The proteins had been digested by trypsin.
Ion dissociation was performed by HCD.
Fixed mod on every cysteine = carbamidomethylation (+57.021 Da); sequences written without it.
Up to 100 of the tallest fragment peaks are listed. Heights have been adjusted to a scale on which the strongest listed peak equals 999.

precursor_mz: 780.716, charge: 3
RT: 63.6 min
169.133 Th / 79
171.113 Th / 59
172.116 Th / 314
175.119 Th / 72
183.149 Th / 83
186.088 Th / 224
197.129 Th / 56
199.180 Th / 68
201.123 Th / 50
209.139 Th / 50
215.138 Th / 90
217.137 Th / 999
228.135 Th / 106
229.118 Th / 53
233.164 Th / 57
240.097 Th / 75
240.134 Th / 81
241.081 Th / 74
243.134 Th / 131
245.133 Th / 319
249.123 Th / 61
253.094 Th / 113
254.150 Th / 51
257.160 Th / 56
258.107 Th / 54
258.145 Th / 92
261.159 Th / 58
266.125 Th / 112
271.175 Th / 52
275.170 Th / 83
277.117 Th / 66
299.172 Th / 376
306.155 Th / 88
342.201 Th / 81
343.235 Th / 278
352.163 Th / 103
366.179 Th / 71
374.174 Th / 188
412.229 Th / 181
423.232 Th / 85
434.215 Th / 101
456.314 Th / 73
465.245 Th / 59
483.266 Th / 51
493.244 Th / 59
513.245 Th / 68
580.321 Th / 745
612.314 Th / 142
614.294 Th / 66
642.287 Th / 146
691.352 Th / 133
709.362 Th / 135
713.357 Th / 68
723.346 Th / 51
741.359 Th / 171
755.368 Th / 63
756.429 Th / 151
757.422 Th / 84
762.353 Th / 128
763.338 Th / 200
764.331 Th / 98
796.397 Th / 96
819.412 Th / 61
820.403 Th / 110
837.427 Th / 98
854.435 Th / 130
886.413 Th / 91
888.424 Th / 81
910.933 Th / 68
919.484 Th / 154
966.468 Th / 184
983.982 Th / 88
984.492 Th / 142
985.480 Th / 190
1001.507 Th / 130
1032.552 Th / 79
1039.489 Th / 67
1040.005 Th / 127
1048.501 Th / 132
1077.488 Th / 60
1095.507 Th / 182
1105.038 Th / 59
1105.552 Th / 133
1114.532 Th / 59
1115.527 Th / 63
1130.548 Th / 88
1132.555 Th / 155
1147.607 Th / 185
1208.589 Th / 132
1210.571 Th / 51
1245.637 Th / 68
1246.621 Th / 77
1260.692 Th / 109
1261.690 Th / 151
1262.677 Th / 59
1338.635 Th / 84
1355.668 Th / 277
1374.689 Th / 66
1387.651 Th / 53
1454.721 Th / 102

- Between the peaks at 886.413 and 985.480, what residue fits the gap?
  That is a gap of 99.067, so it matches valine (V) (residue mass 99.068).

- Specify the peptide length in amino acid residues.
  Peptide length = 19 residues.

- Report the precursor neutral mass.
  The calculation (m/z − 1.00728) × 3 returns 2339.126 Da.

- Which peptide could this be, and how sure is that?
  MLEFIDHVFLEEQEPAHQK, very high

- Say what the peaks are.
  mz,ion
217.137,a_2
580.321,y_5
245.133,b_2
1355.668,y_11
985.480,b_8
374.174,b_3
966.468,y_8
1095.507,y_9
412.229,y_3
1132.555,b_9
984.492,y_16²⁺ 13C
709.362,y_6
691.352,y_6-H2O
1048.501,y_17²⁺
1208.589,y_10
243.134,int(LE)
1040.005,y_17-NH3²⁺
253.094,int(DH)
266.125,int(HQ)
820.403,y_7-NH3
352.163,int(DHV)
1454.721,y_12
434.215,int(PAHQ)
837.427,y_7
796.397,y_13²⁺
258.145,y_2-NH3
886.413,b_7
215.138,int(LE-CO)
983.982,y_16²⁺
306.155,int(PAH)
1338.635,y_11-NH3
275.170,y_2
240.097,int(EQ-H2O)
366.179,int(IDH)
513.245,int(FIDH)
1245.637,b_10
1039.489,y_17-H2O²⁺
277.117,int(EF)
1374.689,b_11
1115.527,b_9-H2O 13C
249.123,int(EF-CO)
819.412,y_7-H2O
1077.488,y_9-H2O
1105.038,y_18²⁺
1114.532,b_9-H2O
465.245,int(IDHV)
493.244,b_8²⁺
261.159,int(FI)
233.164,int(FI-CO)
257.160,y_2-H2O
258.107,int(EQ)
229.118,int(ID)
483.266,y_4
201.123,int(ID-CO)

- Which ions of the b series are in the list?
  b2, b3, b7, b8, b9, b10 and b11.

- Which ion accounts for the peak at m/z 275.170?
  The peak at m/z 275.170 comes from y_2, that is, the last 2 residues (QK), charge 1+.

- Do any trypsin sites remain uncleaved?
  Zero missed sites.